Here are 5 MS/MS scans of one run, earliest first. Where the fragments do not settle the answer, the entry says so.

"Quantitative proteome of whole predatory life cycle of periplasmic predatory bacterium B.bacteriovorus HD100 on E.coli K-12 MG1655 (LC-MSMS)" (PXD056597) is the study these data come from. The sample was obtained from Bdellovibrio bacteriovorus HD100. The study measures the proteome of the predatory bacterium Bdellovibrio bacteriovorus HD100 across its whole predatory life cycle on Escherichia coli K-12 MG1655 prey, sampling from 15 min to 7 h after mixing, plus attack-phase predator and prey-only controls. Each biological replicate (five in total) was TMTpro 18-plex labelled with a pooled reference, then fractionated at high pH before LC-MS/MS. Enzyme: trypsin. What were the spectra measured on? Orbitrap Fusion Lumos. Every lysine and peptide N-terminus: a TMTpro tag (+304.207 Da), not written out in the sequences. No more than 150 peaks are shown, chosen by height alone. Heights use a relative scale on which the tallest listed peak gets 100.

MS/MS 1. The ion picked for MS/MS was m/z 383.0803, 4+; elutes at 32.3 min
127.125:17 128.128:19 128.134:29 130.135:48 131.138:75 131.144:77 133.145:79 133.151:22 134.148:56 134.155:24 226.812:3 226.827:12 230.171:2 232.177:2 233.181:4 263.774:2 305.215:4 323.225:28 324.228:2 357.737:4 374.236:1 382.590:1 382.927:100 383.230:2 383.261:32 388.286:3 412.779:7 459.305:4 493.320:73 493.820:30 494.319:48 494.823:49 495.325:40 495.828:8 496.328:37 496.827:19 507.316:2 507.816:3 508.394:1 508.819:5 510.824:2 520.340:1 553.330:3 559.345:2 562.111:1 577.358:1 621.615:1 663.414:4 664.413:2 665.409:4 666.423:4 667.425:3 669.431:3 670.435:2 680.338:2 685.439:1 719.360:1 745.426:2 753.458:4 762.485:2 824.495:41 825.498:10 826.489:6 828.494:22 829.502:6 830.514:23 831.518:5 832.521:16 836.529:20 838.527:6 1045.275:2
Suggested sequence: not identified
Neutral mass: 1528.292 Da

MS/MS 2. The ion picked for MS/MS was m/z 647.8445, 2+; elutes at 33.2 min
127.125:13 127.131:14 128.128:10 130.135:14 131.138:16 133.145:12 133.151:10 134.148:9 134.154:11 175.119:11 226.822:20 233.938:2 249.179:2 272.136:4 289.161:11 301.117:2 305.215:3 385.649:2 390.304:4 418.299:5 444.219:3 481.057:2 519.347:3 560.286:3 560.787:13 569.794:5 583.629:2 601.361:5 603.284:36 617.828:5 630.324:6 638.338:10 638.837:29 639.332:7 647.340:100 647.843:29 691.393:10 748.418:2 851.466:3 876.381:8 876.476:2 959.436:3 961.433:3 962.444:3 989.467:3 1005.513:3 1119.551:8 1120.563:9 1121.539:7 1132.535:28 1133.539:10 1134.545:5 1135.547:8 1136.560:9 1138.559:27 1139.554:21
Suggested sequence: unassigned
Neutral mass: 1293.674 Da

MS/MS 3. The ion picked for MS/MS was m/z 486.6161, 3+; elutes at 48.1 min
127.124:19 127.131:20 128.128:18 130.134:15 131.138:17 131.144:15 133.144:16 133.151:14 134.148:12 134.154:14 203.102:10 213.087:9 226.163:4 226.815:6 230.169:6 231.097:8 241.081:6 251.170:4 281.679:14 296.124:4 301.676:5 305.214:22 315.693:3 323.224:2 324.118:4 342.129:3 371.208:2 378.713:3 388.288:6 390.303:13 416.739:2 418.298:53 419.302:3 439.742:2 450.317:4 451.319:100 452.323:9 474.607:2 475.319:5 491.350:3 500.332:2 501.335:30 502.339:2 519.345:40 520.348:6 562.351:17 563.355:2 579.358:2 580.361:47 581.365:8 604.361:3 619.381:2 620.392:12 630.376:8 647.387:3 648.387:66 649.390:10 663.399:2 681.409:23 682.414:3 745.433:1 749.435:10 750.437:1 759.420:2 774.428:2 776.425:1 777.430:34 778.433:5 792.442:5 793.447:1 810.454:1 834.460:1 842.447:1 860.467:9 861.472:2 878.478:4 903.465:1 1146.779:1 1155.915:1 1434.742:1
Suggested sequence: LTEETEK
Probability: 0.90
Precursor error: -0.4 ppm
Intensity explained: 89%
Source protein: Uncharacterized protein (Bd2697, Q6MJS2)
Neutral mass: 1456.826 Da
Annotation:
  127.12 reporter
  127.13 reporter
  128.13 reporter
  130.13 reporter
  131.14 reporter
  131.14 reporter
  133.14 reporter
  133.15 reporter
  134.15 reporter
  134.15 reporter
  203.10 TE-CO internal
  213.09 TE-H2O internal
  226.16 y1++
  231.10 TE internal
  281.68 y2-H2O++
  305.21 intact tag
  390.30 a1
  418.30 b1
  419.30 b1 iso1
  451.32 y1
  452.32 y1 iso1
  491.35 a2
  501.34 b2-H2O
  502.34 b2-H2O iso1
  519.35 b2
  520.35 b2 iso1
  562.35 y2-H2O
  563.36 y2-H2O iso1
  580.36 y2
  581.37 y2 iso1
  620.39 a3
  630.38 b3-H2O
  648.39 b3
  649.39 b3 iso1
  663.40 y3-H2O
  681.41 y3
  682.41 y3 iso1
  749.44 a4
  750.44 a4 iso1
  759.42 b4-H2O
  777.43 b4
  778.43 b4 iso1
  792.44 y4-H2O
  793.45 y4-H2O iso1
  810.45 y4
  860.47 b5-H2O
  861.47 b5-H2O iso1
  878.48 b5

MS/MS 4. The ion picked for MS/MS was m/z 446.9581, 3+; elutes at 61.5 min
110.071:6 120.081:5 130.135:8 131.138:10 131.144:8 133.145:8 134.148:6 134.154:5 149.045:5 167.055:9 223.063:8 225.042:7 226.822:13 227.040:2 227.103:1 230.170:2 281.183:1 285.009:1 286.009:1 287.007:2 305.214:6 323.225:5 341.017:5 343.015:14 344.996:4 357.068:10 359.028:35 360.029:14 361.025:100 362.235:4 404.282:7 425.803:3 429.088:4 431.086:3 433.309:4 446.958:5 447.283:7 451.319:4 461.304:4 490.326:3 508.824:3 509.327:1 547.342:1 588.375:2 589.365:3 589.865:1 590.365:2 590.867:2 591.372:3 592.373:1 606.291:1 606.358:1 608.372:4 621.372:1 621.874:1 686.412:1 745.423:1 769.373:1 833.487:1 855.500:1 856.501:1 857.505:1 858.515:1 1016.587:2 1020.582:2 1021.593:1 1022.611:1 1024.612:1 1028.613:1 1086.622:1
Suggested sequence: no confident match
Neutral mass: 1337.852 Da

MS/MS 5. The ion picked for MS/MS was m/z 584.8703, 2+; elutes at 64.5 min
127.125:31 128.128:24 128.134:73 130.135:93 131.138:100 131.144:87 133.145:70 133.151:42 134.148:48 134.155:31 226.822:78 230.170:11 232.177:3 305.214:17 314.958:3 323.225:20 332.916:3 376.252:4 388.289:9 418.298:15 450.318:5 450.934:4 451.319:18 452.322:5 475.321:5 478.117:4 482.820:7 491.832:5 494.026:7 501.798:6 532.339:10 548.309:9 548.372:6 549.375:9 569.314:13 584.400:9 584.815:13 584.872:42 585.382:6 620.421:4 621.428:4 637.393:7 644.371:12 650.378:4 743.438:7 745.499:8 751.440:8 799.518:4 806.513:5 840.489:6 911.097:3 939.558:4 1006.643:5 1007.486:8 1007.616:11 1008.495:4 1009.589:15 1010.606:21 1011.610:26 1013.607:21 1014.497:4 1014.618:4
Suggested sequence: not identified
Neutral mass: 1167.726 Da